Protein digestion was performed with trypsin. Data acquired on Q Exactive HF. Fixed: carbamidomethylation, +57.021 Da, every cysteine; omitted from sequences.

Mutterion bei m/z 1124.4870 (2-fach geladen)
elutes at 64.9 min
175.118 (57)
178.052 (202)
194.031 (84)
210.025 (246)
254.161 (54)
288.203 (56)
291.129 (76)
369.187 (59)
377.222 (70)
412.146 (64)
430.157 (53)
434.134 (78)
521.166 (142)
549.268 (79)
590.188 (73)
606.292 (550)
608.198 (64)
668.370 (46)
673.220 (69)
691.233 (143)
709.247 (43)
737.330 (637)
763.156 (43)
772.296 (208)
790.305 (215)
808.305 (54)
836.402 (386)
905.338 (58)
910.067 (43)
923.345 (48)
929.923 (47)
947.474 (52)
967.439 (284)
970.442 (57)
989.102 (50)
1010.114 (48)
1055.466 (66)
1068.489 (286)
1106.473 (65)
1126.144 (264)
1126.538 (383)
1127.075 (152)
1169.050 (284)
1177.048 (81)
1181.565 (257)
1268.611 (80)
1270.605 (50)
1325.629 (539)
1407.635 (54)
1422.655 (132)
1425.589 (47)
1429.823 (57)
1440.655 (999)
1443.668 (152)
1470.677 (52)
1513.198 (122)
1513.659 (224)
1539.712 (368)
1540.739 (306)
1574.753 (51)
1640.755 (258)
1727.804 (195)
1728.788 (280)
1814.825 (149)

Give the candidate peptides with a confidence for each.
1. GTDCSSTVDGSLTMVMGGDMVK [firm, 99%]

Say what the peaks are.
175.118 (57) ?
178.052 (202) ?
194.031 (84) ?
210.025 (246) ?
254.161 (54) ?
288.203 (56) ?
291.129 (76) ?
369.187 (59) ?
377.222 (70) y3
412.146 (64) ?
430.157 (53) ?
434.134 (78) b4
521.166 (142) b5
549.268 (79) y5
590.188 (73) b6-H2O
606.292 (550) y6
608.198 (64) b6
668.370 (46) ?
673.220 (69) ?
691.233 (143) b7-H2O
709.247 (43) b7
737.330 (637) y7
763.156 (43) ?
772.296 (208) ?
790.305 (215) b8-H2O
808.305 (54) b8
836.402 (386) y8
905.338 (58) b9-H2O
910.067 (43) ?
923.345 (48) b9
929.923 (47) ?
947.474 (52) ?
967.439 (284) y9
970.442 (57) ?
989.102 (50) ?
1010.114 (48) ?
1055.466 (66) ?
1068.489 (286) y10
1106.473 (65) ?
1126.144 (264) ?
1126.538 (383) ?
1127.075 (152) ?
1169.050 (284) ?
1177.048 (81) ?
1181.565 (257) y11
1268.611 (80) y12
1270.605 (50) ?
1325.629 (539) y13
1407.635 (54) ?
1422.655 (132) y14-H2O
1425.589 (47) ?
1429.823 (57) ?
1440.655 (999) y14
1443.668 (152) ?
1470.677 (52) ?
1513.198 (122) ?
1513.659 (224) ?
1539.712 (368) y15
1540.739 (306) ?
1574.753 (51) ?
1640.755 (258) y16
1727.804 (195) y17
1728.788 (280) ?
1814.825 (149) y18

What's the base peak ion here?
The signal at m/z 1440.655 corresponds to y14, namely the last 14 residues (DGSLTMVMGGDMVK), charge 1+.